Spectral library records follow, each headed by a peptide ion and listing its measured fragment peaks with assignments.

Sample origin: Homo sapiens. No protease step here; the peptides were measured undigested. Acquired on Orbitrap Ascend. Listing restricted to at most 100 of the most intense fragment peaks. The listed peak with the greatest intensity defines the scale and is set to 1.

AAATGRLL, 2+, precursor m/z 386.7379
<pre>
115.0867	0.226 a2
120.0807	0.011
141.1025	0.021
143.0817	0.116 b2
145.0971	0.021 internal AT-CO
169.0974	0.023
173.0922	0.023 internal AT
197.1034	0.016
214.1189	0.024 b3
271.1772	0.012 y5-H2O 2+
298.1512	0.031
310.1882	0.011
315.1801	0.017 internal TGR
369.1877	0.016
384.2606	0.011 y3-NH3
411.2350	0.014
446.2729	0.016
458.3093	0.333 y4
471.3028	0.011
482.2729	0.012
499.3002	0.022
515.3310	0.015
517.3100	0.038
541.3460	0.021 y5-H2O
551.3304	0.027
559.3571	0.644 y5
569.3414	0.122
586.3682	0.010
595.3577	0.011
612.3836	0.285 y6-H2O
630.3942	1.000 y6
640.3790	0.028
683.4211	0.143 y7-H2O
693.4031	0.019
701.4315	0.147 y7
</pre>
Certainty: 99%

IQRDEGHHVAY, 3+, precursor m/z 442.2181
<pre>
110.0713	0.345 H immonium
119.0493	0.033
120.0810	0.035
123.0442	0.037
129.1023	0.125
132.1022	0.036
136.0758	0.312 Y immonium
136.0818	0.019
141.1026	0.017
147.0443	0.046
161.0928	0.025
165.0548	0.192
166.0869	0.020
171.0767	0.035
173.1293	0.018
181.1084	0.020
182.0814	0.356 y1
189.0875	0.031
201.1235	0.019
203.1390	0.046
207.1136	0.023
209.1033	0.084
209.1401	0.023 internal HV-CO
216.0983	0.015
219.1344	0.034
237.1352	0.037 internal HV
240.1344	0.014
253.1180	0.057 y2
254.1609	0.026
268.1418	0.016
269.1670	0.072
275.1254	0.015 internal HH
283.1641	0.077
290.1606	0.027
310.6855	0.066
311.6754	0.032
319.6916	0.035
322.1866	0.082
323.1781	0.015
324.6830	0.063
325.4932	0.019
327.1908	0.049
333.6880	0.172
355.1909	0.047
368.1989	0.144
377.2039	0.066
386.2087	0.042
404.7060	0.061
411.7320	0.034
416.1978	0.030
416.6966	0.040
424.7408	0.094
428.2626	0.049
428.7509	0.049
433.2244	0.056
433.7475	0.210
464.2298	0.018
464.7264	0.030
466.2287	0.037
473.2737	0.028
478.2280	0.047 b8-H2O 2+
489.8163	0.015
513.2797	0.078 b4
521.2476	0.016
527.7613	0.034 b9-H2O 2+
537.3242	0.030
565.3217	0.132
581.2932	0.026
614.3262	0.026 a5
622.3445	0.025
642.3200	0.035 b5
663.3574	0.024
666.3698	0.035
675.4049	0.060
681.3699	0.033
685.3652	0.022
695.3521	0.020
699.3427	0.032 b6
702.3826	0.020
706.3995	0.077
723.3176	0.082
724.4099	0.103
752.4039	0.034
792.4102	0.021
808.4073	0.052 a7
818.3993	0.022
826.1171	0.019
836.4019	0.707 b7
842.3612	0.049
860.3759	0.193
934.4189	0.019
945.4638	0.586 a8
959.4437	0.119
973.4601	1.000 b8
1030.4813	0.090
1044.5353	0.243 a9
1072.5273	0.356 b9
1143.5680	0.241 b10
1211.5549	0.171 y10
1233.5981	0.340
</pre>
Certainty: 99%

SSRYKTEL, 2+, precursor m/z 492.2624
<pre>
195.1132	0.011
197.1285	0.015
203.1031	0.020
231.0978	0.034
243.1343	0.056 y2-H2O
331.1743	0.036 b3
367.1859	0.012
435.2156	0.047
511.2639	0.022
622.3314	0.133 b5
687.3580	0.052
695.3813	0.011 a6
705.3690	0.059 b6-H2O
723.3815	0.077 b6
755.3795	0.017
811.3930	0.019
816.3989	0.031
824.4269	0.038 a7
834.4114	0.046 b7-H2O
841.4268	0.033
852.4219	0.169 b7
870.4319	0.231
919.4983	0.011
937.5107	0.057
939.4926	0.012
947.4983	0.018
954.5120	0.118
965.5060	0.103
983.5172	1.000 prec
</pre>
Certainty: 98%